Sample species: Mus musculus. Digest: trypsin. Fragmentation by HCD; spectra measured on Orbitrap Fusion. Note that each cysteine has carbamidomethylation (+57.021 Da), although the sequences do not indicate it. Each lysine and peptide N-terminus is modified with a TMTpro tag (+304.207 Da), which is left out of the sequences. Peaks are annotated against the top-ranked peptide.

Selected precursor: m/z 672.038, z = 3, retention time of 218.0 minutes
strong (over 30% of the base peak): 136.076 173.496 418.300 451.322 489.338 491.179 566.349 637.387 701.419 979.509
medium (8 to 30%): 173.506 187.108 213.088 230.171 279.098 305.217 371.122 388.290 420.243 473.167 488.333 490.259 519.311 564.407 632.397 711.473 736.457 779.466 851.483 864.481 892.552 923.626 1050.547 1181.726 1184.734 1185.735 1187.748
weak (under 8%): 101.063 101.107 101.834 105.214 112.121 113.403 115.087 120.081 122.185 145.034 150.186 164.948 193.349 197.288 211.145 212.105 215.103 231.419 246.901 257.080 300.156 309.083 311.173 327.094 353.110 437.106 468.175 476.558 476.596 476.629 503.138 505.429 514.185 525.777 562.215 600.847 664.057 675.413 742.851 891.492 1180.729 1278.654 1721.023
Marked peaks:
451.322 y1
566.349 y2
637.387 y3
736.457 y4
851.483 y5
418.300 b1
489.338 b2
701.419 b4
864.481 b5
979.509 b6
1050.547 b7
1278.654 b9
187.108 internal-DV-28
213.088 internal-PD
215.103 internal-DV
279.098 internal-DY
300.156 internal-DAL
491.179 internal-PDYD
562.215 internal-PDYDA
136.076 Y immonium
305.217 tag ion
Putative peptide: LAPDYDALDVAN[+0.9840]K (99%)
Mods: deamidation on N12
Chemical formula: C78[13C]14H146N16[15N]4O29
Intensity explained: 54%
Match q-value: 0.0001
Organism: Mus musculus
Precursor neutral mass: 2013.092 Da
Residues the ladder does not order: P3-D4